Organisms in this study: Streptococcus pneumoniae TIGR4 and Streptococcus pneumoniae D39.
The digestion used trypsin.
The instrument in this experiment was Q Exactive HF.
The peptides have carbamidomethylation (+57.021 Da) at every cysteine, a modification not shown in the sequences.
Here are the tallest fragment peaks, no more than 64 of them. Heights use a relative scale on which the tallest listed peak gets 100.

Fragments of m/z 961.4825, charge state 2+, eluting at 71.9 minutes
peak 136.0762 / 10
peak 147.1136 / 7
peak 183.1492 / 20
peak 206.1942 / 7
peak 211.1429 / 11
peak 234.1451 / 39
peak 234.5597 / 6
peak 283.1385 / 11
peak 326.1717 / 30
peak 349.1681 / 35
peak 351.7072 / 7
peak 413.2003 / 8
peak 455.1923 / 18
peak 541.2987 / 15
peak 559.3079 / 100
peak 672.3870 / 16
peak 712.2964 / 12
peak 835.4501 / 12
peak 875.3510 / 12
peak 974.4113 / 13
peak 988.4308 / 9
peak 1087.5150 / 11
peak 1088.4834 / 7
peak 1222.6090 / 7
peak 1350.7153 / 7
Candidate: LPGQGDQEYVYLPIDSK, confident, 99%
Mods: none
Elemental formula: C87H132N20O29
Backbone bonds with an ion: 8 of 16
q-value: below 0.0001
From protein: Competence-induced protein Ccs50 (SPD_1778, A0A0H2ZQA2)
Precursor neutral mass: 1920.950 Da
Order not fixed by the main ion series: L1-P2, G3-Y9, P13-I14
Fragment matches:
peak 136.0762 / 10 <immonium Y>
peak 147.1136 / 7 <y1>
peak 183.1492 / 20 <a2>
peak 206.1942 / 7 <none>
peak 211.1429 / 11 <b2>
peak 234.1451 / 39 <y2>
peak 234.5597 / 6 <none>
peak 283.1385 / 11 <internal PGQ>
peak 326.1717 / 30 <internal PID>
peak 349.1681 / 35 <y3>
peak 351.7072 / 7 <none>
peak 413.2003 / 8 <internal PIDS>
peak 455.1923 / 18 <none>
peak 541.2987 / 15 <y5-H2O>
peak 559.3079 / 100 <y5>
peak 672.3870 / 16 <y6>
peak 712.2964 / 12 <none>
peak 835.4501 / 12 <y7>
peak 875.3510 / 12 <none>
peak 974.4113 / 13 <none>
peak 988.4308 / 9 <b9>
peak 1087.5150 / 11 <b10>
peak 1088.4834 / 7 <none>
peak 1222.6090 / 7 <none>
peak 1350.7153 / 7 <none>